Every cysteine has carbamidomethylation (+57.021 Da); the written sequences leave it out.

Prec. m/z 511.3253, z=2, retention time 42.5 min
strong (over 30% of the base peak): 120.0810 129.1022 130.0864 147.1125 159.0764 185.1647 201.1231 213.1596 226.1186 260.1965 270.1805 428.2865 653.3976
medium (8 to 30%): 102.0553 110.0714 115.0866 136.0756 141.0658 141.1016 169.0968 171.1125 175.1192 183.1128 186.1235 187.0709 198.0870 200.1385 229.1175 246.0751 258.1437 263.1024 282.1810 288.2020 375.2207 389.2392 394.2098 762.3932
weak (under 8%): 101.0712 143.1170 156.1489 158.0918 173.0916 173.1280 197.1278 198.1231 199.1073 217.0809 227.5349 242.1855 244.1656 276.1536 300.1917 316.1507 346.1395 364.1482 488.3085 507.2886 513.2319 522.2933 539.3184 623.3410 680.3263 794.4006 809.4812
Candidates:
1) VIGVPQPALK: 0.99
Mods: none
Precursor mass error: +2.8 ppm
Backbone bonds with an ion: 6 of 9
Source protein: Stretchin-Mlck, isoform U (Strn-Mlck, A0A0B4KG35)
Location: 658-667
Taxon: Drosophila melanogaster
Residues the ladder does not order: V1-I2, P5-Q6, P7-A8
Ions assigned:
- y1+, 147.1125
- y2+, 260.1965
- y4+, 428.2865
- y6+, 653.3976
- y8+, 809.4812
- b2+, 213.1596
- b3+, 270.1805
- y1-H2O+, 129.1022
- y1-NH3+, 130.0864
- y5-NH3+, 539.3184
- a2+, 185.1647
- a3+, 242.1855
- internal-PAL, 282.1810
- internal-PQPA, 394.2098
- internal-PQPAL, 507.2886
- imm Q, 101.0712

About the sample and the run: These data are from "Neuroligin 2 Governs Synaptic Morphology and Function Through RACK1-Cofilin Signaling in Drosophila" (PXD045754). Material from Drosophila melanogaster was analysed. Sample details: extract: affinity pull-down. Proteolysis: trypsin. MS/MS on Q Exactive, fragmentation by HCD.